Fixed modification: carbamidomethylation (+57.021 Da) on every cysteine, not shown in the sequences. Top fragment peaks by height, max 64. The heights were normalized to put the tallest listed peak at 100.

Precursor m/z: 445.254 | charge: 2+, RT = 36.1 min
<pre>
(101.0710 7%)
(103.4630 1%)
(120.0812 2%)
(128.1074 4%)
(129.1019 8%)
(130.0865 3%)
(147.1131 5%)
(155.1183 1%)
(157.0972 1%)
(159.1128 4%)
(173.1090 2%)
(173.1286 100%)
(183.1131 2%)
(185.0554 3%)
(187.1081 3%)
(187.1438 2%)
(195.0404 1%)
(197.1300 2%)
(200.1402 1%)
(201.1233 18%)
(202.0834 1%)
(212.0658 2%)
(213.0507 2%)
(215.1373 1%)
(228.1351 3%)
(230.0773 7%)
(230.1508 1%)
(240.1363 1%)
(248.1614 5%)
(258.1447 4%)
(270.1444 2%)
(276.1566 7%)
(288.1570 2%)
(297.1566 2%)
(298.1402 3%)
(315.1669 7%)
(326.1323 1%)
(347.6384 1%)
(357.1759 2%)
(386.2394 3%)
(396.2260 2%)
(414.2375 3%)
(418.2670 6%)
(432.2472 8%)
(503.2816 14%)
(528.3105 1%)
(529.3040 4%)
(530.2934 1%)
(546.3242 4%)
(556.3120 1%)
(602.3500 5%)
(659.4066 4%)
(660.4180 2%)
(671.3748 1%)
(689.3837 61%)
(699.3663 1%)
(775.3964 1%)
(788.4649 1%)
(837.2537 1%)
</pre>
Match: TVSVAGVEK [very strong]
Mods: none
Elemental formula: C38H68N10O14
Calculated monoisotopic mass: 888.4916 Da
Intensity explained: 75%
Backbone bonds with an ion: 7 of 8
Organism: Hypsibius exemplaris
Residues the ladder does not order: G6-V7
Annotation:
- 129.10: y1-H2O+
- 130.09: y1-NH3+
- 147.11: y1+
- 157.10: internal GV
- 159.11: internal VS-CO
- 173.13: a2+
- 183.11: b2-H2O+
- 187.11: internal VS
- 201.12: b2+
- 228.14: internal VAG
- 258.14: y2-H2O+
- 270.14: b3-H2O+
- 276.16: y2+
- 288.16: b3+
- 315.17: internal SVAG
- 357.18: internal AGVE
- 414.24: y4-H2O+
- 432.25: y4+
- 503.28: y5+
- 602.35: y6+
- 671.37: y7-H2O+
- 689.38: y7+
- 788.46: y8+

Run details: The study's record names Ramazzottius varieornatus and Hypsibius exemplaris. Experimental condition: material: storage cells; treatment: starved 48 h. Proteolysis was carried out with trypsin. Fragment spectra were generated by HCD and measured on Orbitrap Exploris 480.